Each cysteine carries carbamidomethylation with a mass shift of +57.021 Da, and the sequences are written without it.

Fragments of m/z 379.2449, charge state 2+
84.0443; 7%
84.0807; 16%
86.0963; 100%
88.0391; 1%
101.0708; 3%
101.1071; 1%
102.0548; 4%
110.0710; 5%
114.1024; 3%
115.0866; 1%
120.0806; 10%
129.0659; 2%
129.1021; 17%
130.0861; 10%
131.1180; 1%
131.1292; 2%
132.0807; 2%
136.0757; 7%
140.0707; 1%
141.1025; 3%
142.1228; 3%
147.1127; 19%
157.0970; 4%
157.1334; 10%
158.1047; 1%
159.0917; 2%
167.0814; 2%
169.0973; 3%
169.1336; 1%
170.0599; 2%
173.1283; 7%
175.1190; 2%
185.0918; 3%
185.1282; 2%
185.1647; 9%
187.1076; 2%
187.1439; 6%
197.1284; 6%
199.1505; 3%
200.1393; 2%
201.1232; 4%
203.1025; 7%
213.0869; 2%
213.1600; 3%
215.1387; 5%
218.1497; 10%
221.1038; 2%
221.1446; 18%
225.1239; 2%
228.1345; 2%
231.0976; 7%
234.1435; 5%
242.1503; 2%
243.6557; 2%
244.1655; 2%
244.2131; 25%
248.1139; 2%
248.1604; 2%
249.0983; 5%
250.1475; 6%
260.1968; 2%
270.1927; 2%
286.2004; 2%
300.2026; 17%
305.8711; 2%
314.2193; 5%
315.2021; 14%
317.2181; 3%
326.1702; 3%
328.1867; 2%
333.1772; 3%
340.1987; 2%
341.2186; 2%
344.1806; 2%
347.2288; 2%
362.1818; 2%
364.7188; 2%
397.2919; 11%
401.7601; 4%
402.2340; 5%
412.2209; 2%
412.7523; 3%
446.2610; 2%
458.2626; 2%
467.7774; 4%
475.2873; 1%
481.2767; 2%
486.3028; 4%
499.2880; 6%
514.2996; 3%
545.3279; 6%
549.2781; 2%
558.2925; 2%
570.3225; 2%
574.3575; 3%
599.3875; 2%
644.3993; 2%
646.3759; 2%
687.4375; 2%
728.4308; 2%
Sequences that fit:
1) IVVLDAK, probability 99%
Modified residues: none
Theoretical neutral mass: 756.4745 Da
Precursor mass error: +0.9 ppm
Bond coverage: 6 of 6
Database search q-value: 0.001
Protein match: D-glycerate dehydrogenase, putative (EHI_134030, A0A8U0WPL6)
Species: Entamoeba histolytica
Observed mass: 756.475 Da
Ion assignments: 86.0963: L/I immonium | 147.1127: y1 | 129.1021: y1-H2O | 84.0807: K-NH3 immonium | 130.0861: y1-NH3 | 218.1497: y2 | 185.1647: a2 | 545.3279: y5 | 201.1232: y2-NH3 | 213.1600: b2 | 333.1772: y3 | 644.3993: y6 | 328.1867: int. VLD | 446.2610: y4 | 200.1393: y2-H2O | 88.0391: D immonium | 101.1071: K immonium

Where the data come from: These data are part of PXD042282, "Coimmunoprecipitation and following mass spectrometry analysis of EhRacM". The sample derives from Entamoeba histolytica HM-1:IMSS. Sample details: strain: HM-1:IMSS; material: trophozoites; genotype: empty vector (pEhEx-HA mock); treatment: DSP crosslinking; medium: BIS medium; extract: anti-HA co-immunoprecipitation eluate. Protein cleavage by trypsin. Which instrument? Orbitrap Fusion Lumos.